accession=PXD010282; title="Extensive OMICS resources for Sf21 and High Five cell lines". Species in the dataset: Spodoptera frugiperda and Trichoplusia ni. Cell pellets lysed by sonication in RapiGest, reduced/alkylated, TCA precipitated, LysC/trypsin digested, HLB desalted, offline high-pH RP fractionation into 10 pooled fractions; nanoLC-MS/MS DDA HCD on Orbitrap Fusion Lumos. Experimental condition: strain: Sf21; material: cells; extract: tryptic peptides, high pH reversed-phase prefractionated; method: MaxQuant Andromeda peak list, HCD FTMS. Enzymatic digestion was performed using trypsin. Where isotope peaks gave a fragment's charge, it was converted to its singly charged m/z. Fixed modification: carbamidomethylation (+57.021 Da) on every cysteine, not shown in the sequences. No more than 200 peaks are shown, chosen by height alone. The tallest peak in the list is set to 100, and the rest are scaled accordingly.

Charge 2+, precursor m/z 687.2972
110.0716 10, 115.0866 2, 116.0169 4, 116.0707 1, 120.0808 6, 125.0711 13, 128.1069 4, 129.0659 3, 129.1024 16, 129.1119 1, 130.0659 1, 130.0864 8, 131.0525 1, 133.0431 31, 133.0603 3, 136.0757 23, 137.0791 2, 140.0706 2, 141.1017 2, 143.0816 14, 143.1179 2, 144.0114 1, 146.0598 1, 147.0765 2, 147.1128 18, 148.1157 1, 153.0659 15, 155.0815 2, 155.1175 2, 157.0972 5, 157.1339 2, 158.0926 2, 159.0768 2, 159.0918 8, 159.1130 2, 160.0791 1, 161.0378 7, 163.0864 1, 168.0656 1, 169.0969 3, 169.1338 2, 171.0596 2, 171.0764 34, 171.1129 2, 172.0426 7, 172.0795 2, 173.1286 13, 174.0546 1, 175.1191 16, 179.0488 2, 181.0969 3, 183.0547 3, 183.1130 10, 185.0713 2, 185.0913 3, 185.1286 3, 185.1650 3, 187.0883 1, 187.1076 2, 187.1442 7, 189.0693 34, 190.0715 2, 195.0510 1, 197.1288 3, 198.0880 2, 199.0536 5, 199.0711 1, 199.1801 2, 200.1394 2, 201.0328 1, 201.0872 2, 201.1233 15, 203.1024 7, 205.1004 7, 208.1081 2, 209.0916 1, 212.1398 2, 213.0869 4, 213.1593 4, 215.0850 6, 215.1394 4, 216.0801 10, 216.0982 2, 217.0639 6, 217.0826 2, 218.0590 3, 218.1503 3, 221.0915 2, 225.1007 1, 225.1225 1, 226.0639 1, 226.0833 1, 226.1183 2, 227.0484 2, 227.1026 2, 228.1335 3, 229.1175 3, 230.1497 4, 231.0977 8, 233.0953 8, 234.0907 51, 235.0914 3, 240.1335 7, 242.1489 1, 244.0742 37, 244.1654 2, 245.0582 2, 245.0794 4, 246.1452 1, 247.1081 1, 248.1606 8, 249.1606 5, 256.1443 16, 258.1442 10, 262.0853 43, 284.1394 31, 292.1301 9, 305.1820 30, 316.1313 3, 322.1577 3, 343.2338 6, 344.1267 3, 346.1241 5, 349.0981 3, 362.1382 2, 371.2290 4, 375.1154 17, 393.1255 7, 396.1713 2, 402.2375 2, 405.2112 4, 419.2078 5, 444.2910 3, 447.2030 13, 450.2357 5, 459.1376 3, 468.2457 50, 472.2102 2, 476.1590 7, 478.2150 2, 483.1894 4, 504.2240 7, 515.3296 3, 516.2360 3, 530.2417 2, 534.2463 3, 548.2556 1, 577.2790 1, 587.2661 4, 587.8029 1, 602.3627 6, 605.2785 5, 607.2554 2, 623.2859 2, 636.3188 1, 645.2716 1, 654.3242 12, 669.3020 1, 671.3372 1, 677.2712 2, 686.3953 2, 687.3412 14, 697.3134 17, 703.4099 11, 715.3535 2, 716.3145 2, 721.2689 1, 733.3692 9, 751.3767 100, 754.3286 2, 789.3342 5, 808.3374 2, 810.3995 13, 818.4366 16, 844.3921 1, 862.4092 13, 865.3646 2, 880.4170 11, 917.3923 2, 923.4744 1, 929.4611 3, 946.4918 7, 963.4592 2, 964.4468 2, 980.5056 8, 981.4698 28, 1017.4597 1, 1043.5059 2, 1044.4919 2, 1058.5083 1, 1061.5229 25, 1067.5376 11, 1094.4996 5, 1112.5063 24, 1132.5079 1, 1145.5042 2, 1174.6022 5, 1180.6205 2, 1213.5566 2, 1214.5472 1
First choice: CTMTEPWYGTK
Confidence in the match: 0.99
Modified residues: only the fixed ones
Precursor error: +0.5 ppm
Backbone bonds with an ion: 10 of 10
Precursor neutral mass: 1372.580 Da
Order taken from the database: none
Matched peaks: 129.10 (y1-18), 130.09 (y1-17), 133.04 (a1), 136.08 (immonium Y), 137.08 (immonium Y M+1), 147.11 (y1), 148.12 (y1 M+1), 159.08 (internal-GT), 159.09 (immonium W), 203.10 (internal-TE-28), 205.10 (internal-TM-28), 209.09 (internal-EP-18), 213.09 (internal-TE-18), 215.09 (internal-TM-18), 221.09 (internal-YG), 227.10 (internal-EP), 230.15 (y2-18), 231.10 (internal-TE), 233.10 (internal-TM), 234.09 (a2), 235.09 (a2 M+1), 244.07 (b2-18), 245.08 (b2-18 M+1), 248.16 (y2), 256.14 (internal-PW-28), 262.09 (b2), 284.14 (internal-PW), 305.18 (y3), 344.13 (internal-MTE-18), 362.14 (internal-MTE), 375.12 (b3-18), 393.13 (b3), 447.20 (internal-PWY), 450.24 (y4-18), 468.25 (y4), 476.16 (b4-18), 504.22 (internal-PWYG), 636.32 (y5-18), 654.32 (y5), 733.37 (y6-18), 751.38 (y6), 862.41 (y7-18), 880.42 (y7), 963.46 (y8-18), 964.45 (y8-17), 981.47 (y8), 1094.50 (y9-18), 1112.51 (y9), 1213.56 (y10)